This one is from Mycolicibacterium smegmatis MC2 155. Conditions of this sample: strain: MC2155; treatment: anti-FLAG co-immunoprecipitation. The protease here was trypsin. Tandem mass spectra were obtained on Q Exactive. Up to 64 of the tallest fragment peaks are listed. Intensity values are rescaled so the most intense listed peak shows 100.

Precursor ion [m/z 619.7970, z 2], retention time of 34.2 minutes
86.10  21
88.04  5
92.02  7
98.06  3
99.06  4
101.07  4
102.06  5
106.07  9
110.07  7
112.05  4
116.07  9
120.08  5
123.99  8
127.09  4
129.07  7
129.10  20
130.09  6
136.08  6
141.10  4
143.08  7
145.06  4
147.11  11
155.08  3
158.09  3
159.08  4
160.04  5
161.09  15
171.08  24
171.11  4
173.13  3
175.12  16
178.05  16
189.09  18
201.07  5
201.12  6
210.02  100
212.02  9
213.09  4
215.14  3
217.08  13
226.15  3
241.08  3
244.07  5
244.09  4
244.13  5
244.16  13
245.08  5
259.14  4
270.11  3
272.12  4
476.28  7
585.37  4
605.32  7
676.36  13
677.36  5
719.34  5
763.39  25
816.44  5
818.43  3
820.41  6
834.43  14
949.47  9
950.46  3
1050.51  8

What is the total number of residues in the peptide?
Number of residues: 12.

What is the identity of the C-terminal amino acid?
Arginine, R.

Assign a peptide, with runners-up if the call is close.
* TSTDASAETVTR 99%

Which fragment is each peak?
imm. D 88.04
imm. E 102.06
y1-NH3 158.09
a2 161.09
b2-H2O 171.08
y1 175.12
b2 189.09
y2-NH3 259.14
b3-H2O 272.12
y4 476.28
y5 605.32
y6 676.36
y7 763.39
y8 834.43
y9 949.47
y10 1050.51

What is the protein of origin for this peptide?
Enoyl-CoA hydratase PaaB (MSMEG_5185, A0R2P3), residues 2 to 13.

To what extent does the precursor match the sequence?
The theoretical m/z is 619.7966, which gives an error of +0.7 ppm.